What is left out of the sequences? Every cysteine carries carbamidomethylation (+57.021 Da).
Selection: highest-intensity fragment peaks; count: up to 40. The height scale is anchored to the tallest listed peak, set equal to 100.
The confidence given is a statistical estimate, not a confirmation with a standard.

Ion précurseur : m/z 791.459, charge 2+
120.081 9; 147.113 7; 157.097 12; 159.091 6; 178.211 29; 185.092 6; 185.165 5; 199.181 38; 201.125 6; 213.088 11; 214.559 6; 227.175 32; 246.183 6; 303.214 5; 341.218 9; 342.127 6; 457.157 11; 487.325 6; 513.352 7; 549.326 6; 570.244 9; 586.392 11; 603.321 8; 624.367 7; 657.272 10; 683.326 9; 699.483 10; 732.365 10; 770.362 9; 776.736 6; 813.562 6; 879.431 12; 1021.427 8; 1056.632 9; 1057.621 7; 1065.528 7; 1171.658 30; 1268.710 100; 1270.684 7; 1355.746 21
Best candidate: LLSPDEDLIVQIVK, 99%
Modified residues: none
Calculated monoisotopic mass: 1580.9025 Da
Share of listed intensity explained: 68%
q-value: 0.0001
Residues the ladder does not order: E6-D7, Q11-I12
Peak assignments:
mz,ion
147.113,y1
157.097,internal-SP-CO
185.092,internal-SP
199.181,a2
201.125,internal-LS
213.088,internal-PD
227.175,b2
246.183,y2
341.218,internal-IVQ
457.157,internal-PDED
487.325,y4
570.244,internal-PDEDL
586.392,y5
683.326,internal-PDEDLI
699.483,y6
770.362,b7
1056.632,y9
1171.658,y10
1268.710,y11
1355.746,y12

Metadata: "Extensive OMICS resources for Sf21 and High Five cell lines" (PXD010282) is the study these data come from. Species in the dataset: Spodoptera frugiperda and Trichoplusia ni. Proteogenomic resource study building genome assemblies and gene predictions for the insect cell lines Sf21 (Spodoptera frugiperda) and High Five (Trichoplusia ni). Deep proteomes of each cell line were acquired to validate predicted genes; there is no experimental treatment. Experimental condition: strain: High Five; material: cells; extract: tryptic peptides, high pH reversed-phase prefractionated; method: MaxQuant Andromeda peak list, HCD FTMS. The proteins had been digested by trypsin. Multiply charged fragments may be listed at their singly charged m/z, since the data were charge-deconvoluted.